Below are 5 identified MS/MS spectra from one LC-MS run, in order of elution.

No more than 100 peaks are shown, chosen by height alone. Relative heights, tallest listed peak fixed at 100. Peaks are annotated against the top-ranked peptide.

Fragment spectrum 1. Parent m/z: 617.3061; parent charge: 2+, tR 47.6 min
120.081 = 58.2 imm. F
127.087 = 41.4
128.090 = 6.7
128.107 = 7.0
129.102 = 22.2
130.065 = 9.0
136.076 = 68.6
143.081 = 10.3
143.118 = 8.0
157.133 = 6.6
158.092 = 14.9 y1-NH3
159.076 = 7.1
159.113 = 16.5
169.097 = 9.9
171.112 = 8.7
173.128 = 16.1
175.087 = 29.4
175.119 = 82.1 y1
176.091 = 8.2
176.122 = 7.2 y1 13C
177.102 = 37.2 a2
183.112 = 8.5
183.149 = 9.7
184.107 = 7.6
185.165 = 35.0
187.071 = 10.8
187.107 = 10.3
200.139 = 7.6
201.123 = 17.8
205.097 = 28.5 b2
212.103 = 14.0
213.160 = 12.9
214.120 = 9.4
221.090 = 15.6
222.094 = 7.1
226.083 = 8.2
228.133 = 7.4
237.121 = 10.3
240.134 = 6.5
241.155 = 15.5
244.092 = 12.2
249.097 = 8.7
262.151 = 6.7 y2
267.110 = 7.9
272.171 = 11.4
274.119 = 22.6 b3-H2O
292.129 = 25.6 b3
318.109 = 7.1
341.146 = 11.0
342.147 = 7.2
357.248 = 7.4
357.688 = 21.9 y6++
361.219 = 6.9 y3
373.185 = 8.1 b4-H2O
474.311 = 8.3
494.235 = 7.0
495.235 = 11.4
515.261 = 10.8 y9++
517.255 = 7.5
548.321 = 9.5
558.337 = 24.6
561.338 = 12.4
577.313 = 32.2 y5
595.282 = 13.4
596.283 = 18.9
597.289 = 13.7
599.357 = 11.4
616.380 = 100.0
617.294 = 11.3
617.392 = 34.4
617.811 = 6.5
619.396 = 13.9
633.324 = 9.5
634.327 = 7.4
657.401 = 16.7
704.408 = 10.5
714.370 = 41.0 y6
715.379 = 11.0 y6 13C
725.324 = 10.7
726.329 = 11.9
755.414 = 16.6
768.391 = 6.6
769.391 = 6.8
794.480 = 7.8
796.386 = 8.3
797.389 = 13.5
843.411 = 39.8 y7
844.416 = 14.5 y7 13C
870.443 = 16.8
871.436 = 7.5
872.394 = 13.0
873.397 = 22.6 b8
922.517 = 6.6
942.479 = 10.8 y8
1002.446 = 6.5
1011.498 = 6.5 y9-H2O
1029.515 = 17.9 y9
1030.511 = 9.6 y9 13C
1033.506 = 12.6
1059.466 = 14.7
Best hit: GFSVEHCIVSR [very likely]
Observed mass: 1232.598 Da

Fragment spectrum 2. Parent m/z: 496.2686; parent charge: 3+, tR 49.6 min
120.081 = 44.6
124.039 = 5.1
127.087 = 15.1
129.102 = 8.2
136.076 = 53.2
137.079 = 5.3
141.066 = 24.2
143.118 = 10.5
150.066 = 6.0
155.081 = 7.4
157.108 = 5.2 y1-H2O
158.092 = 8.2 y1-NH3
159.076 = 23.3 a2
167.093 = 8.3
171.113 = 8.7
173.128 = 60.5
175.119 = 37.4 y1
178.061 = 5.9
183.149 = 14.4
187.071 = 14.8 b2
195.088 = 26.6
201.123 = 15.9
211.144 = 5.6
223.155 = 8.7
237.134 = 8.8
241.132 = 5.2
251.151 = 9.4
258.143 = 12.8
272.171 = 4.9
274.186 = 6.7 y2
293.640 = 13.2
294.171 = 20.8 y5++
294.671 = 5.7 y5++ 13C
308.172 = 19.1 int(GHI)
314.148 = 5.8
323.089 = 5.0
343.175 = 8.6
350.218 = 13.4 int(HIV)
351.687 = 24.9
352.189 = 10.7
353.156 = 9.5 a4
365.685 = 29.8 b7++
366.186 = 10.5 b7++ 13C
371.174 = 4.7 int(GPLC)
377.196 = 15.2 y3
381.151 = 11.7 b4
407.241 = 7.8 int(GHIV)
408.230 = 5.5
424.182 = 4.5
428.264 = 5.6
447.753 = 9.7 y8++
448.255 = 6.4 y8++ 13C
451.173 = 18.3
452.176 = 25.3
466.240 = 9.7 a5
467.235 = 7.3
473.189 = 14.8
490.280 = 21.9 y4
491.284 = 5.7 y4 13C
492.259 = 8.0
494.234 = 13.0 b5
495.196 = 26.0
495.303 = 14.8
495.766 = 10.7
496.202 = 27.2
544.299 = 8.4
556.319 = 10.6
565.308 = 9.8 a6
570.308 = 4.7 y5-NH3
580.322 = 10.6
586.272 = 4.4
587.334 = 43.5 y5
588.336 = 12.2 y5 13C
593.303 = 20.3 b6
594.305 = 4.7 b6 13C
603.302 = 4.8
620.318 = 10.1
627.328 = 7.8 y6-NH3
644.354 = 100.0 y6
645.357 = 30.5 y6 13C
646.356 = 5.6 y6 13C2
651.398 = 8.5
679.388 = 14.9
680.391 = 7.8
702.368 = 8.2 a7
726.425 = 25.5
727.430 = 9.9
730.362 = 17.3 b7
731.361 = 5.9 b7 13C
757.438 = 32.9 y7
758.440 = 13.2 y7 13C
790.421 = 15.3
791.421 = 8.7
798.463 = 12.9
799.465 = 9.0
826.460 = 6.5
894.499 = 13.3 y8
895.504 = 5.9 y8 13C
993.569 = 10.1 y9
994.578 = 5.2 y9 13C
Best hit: GEGHIVHLGPLCVR [very likely]
Observed mass: 1485.784 Da

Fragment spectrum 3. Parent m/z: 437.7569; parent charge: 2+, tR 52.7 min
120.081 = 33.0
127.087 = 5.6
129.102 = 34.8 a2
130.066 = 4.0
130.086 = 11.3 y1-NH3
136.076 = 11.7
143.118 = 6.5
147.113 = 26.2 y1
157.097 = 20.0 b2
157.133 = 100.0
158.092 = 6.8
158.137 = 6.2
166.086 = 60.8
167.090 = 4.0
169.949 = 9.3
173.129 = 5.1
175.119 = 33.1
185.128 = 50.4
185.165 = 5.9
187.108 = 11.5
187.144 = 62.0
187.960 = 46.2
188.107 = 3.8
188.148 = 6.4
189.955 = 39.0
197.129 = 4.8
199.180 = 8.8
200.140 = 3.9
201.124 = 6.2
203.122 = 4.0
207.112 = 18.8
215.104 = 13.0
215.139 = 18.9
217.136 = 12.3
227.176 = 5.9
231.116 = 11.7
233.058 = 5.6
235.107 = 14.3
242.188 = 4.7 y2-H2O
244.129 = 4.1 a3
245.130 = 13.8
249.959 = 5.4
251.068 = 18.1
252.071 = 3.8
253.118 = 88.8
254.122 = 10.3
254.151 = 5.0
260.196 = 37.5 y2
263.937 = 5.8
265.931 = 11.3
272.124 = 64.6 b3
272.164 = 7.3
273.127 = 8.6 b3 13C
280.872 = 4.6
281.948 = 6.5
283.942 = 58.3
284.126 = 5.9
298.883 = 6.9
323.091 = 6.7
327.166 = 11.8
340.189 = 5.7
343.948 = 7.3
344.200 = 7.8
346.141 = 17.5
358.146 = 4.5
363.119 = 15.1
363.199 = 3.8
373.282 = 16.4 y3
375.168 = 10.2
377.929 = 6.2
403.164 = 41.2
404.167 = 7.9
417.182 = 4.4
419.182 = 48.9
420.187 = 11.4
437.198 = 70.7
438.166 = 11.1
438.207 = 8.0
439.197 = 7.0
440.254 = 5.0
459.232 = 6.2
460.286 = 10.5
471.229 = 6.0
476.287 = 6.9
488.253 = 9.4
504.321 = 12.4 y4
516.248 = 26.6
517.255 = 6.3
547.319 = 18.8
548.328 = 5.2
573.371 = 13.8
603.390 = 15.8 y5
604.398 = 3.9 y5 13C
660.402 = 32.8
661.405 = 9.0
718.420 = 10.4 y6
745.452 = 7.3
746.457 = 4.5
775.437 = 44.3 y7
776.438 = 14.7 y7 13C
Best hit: VGDVMILK [near certain]
Mass error: -0.1 ppm | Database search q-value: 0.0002 | Observed mass: 873.499 Da

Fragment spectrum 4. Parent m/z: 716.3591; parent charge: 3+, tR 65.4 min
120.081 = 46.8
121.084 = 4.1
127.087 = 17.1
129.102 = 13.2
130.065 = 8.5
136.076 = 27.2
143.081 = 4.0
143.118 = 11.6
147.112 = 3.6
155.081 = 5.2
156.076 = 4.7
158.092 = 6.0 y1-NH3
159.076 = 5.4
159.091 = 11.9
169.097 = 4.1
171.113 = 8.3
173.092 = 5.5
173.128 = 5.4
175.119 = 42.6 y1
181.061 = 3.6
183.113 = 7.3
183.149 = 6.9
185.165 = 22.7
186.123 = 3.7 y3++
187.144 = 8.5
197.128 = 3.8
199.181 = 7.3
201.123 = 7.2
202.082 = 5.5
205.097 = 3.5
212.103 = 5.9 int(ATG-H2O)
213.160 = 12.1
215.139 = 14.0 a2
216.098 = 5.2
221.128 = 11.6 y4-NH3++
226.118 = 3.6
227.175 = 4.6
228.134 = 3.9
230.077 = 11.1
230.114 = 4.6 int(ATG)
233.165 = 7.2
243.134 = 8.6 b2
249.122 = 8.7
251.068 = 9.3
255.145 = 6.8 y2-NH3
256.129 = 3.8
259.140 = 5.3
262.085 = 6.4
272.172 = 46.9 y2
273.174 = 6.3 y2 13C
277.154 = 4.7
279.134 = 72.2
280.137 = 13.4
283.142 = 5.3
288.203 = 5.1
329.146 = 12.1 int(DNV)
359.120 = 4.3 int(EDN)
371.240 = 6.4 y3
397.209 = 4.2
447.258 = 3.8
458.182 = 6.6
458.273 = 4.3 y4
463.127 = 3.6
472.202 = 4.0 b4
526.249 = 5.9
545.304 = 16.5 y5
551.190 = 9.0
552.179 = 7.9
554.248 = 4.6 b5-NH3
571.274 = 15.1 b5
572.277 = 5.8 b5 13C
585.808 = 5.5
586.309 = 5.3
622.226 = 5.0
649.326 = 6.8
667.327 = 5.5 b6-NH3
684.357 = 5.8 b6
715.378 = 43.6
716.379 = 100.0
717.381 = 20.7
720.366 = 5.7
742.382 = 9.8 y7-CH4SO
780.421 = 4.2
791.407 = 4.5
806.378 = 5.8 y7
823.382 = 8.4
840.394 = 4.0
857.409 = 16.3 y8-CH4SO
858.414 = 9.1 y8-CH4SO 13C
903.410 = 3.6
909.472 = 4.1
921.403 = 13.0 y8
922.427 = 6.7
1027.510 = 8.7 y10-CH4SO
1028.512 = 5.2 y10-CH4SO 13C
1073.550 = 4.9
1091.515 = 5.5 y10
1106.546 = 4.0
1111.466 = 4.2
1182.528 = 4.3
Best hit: LEDNVIVTATGIDNM(+15.99)SSVPR [near certain]
Mass error: -1.0 ppm | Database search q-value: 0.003 | Observed mass: 2146.055 Da

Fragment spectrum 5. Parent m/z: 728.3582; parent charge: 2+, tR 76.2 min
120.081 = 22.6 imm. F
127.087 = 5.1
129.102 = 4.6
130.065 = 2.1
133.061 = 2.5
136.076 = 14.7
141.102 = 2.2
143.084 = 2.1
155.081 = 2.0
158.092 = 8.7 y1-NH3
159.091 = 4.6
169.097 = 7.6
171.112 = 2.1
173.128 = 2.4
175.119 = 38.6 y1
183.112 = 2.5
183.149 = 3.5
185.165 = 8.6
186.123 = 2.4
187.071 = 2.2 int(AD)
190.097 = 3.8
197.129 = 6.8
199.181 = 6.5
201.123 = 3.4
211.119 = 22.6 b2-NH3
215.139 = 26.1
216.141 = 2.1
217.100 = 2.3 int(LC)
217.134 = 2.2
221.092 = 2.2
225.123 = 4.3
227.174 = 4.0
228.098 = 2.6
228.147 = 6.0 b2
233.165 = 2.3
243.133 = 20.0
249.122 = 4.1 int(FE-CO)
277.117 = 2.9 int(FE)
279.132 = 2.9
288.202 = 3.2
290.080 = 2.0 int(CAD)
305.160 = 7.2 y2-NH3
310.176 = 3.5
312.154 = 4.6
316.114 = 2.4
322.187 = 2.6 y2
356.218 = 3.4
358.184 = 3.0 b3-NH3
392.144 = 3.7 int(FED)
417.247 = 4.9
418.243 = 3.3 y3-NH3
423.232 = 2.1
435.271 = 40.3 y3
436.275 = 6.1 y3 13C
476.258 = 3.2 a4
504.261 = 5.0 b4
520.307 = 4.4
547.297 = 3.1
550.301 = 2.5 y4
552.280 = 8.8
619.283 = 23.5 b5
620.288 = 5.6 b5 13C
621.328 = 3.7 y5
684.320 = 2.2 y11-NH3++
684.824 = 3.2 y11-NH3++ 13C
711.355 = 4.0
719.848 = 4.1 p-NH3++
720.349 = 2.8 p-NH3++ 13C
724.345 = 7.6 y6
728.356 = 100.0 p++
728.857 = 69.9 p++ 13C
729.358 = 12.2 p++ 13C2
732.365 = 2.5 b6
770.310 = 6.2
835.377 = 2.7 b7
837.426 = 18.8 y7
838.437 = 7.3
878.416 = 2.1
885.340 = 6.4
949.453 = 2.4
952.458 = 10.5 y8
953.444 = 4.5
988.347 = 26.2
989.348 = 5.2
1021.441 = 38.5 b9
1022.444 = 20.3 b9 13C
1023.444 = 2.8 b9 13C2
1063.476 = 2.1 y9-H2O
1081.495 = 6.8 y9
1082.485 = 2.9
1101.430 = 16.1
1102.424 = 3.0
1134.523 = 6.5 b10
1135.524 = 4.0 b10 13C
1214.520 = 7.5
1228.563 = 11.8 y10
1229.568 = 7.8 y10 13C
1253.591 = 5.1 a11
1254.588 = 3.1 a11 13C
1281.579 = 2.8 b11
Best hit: ARFEDLCADLFR [very likely]
Observed mass: 1454.702 Da

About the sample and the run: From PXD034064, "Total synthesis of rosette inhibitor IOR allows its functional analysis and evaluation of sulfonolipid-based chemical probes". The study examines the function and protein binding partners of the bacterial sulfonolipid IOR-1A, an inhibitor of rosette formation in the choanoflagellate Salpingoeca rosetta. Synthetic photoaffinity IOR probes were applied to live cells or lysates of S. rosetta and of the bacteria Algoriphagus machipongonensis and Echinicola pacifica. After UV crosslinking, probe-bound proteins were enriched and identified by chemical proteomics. Digestion of the proteins employed trypsin.